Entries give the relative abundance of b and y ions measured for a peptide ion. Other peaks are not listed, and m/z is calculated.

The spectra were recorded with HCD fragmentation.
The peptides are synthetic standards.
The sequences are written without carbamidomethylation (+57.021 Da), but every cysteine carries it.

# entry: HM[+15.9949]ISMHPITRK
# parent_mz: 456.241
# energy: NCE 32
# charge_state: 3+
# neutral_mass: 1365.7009
[147.113, 5] <y1>
[243.112, 1] <b4^2+>
[285.102, 10] <b2>
[307.703, 46] <y5^2+>
[376.232, 6] <y6^2+>
[377.162, 6] <b6^2+>
[398.186, 4] <b3>
[404.262, 20] <y3>
[485.218, 7] <b4>
[485.269, 2] <y8^2+>
[517.346, 20] <y4>
[541.811, 6] <y9^2+>
[614.398, 100] <y5>
[616.258, 21] <b5>
[751.457, 5] <y6>
[753.317, 4] <b6>
[882.498, 1] <y7>
[969.530, 3] <y8>

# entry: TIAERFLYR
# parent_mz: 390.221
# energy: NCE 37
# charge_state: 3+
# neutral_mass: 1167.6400
[175.119, 76] <y1>
[215.139, 7] <b2>
[338.182, 25] <y2>
[377.722, 27] <y5^2+>
[442.243, 8] <y6^2+>
[451.266, 24] <y3>
[477.761, 100] <y7^2+>
[534.303, 13] <y8^2+>
[598.335, 44] <y4>

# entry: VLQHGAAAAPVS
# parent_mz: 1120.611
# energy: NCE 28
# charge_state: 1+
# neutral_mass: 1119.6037
[302.171, 6] <y3>
[341.218, 2] <b3>
[478.277, 12] <b4>
[535.299, 11] <b5>
[606.336, 27] <b6>
[643.341, 2] <y8>
[677.373, 35] <b7>
[748.410, 59] <b8>
[780.400, 10] <y9>
[819.447, 100] <b9>
[908.458, 2] <y10>
[916.500, 2] <b10>
[1015.568, 13] <b11>

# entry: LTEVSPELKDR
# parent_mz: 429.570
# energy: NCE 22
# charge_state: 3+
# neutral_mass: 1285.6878
[175.119, 2] <y1>
[215.139, 22] <b2>
[266.166, 4] <y4^2+>
[344.182, 1] <b3>
[379.214, 14] <y6^2+>
[418.241, 2] <y3>
[422.730, 27] <y7^2+>
[472.264, 25] <y8^2+>
[531.325, 2] <y4>
[536.785, 100] <y9^2+>
[587.309, 76] <y10^2+>
[757.420, 9] <y6>
[844.452, 7] <y7>
[943.521, 2] <y8>